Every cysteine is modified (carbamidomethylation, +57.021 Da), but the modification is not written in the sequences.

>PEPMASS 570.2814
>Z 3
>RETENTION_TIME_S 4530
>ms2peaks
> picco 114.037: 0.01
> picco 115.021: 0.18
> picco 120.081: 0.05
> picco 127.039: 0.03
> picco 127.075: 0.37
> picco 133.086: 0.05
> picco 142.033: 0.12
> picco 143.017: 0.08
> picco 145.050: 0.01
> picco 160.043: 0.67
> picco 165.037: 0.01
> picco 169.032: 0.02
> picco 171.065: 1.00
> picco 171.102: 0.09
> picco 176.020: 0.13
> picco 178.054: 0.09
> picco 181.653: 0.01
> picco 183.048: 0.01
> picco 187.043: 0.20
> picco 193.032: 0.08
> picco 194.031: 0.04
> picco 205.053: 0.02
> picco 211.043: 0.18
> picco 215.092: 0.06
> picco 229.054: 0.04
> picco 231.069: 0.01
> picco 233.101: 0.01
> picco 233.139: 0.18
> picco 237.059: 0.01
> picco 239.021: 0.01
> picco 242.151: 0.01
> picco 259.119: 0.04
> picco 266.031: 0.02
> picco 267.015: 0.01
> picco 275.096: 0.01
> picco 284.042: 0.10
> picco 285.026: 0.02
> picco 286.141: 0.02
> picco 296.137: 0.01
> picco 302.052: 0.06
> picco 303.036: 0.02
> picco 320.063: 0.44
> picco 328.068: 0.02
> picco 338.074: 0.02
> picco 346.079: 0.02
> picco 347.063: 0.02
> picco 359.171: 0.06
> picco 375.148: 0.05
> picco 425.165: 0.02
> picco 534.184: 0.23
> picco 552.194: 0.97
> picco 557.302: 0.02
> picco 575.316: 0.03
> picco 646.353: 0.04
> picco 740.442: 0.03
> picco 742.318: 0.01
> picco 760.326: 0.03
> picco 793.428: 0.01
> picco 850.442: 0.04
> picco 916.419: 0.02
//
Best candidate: TGHTTFDVGFANTAAAK
Confidence: 90%
Theoretical neutral mass: 1707.8216 Da
Bonds covered: 6 of 16
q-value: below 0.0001
Protein: Citrate synthase 1 (gltA2, P9WPD5)
Location: 40-56
Species: Mycobacterium tuberculosis
Residues whose order the peaks leave open: T1-H3, T4-D7, N12-K17
Peak annotations:
| m/z | ion |
|---|---|
| 120.081 | Imm-F |
| 296.137 | b3 |
| 557.302 | y6-H2O |
| 575.316 | y6 |
| 646.353 | y7 |
| 742.318 | b7-H2O |
| 760.326 | b7 |
| 793.428 | y8 |
| 850.442 | y9 |
| 916.419 | b9 |

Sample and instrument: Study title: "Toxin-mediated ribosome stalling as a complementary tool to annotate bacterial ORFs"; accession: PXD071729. Sample species: Mycobacterium tuberculosis H37Rv. Digestion protease: trypsin. The experiment used Orbitrap Eclipse as its mass spectrometer.